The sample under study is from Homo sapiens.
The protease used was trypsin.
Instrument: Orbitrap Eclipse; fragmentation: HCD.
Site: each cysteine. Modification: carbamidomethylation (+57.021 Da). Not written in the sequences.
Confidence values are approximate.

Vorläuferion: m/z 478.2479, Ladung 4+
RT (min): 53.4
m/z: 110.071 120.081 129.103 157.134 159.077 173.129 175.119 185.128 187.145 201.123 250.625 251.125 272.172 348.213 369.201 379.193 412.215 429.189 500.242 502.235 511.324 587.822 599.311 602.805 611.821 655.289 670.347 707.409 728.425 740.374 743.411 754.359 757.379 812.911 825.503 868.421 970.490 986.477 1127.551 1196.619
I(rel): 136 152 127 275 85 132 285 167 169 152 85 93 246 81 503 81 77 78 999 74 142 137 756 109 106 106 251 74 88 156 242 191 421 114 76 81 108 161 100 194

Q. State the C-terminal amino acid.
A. It is arginine (R).

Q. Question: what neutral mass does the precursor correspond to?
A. A neutral mass of 1908.962 Da follows from (m/z − 1.00728) × 4.

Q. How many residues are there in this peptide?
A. Number of residues: 18.

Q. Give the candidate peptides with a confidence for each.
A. LATGFSHPLTQSAVMGHR (0.99)

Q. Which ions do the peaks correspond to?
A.
175.119 y1
369.201 y3
500.242 y4
250.625 y4(2+)
599.311 y5
670.347 y6
757.379 y7
379.193 y7(2+)
986.477 y9
1196.619 y11
812.911 y15(2+)
185.128 b2
611.821 b12-H2O(2+)
157.134 a2
159.077 internal TG
429.189 internal GFSH
110.071 immonium H
120.081 immonium F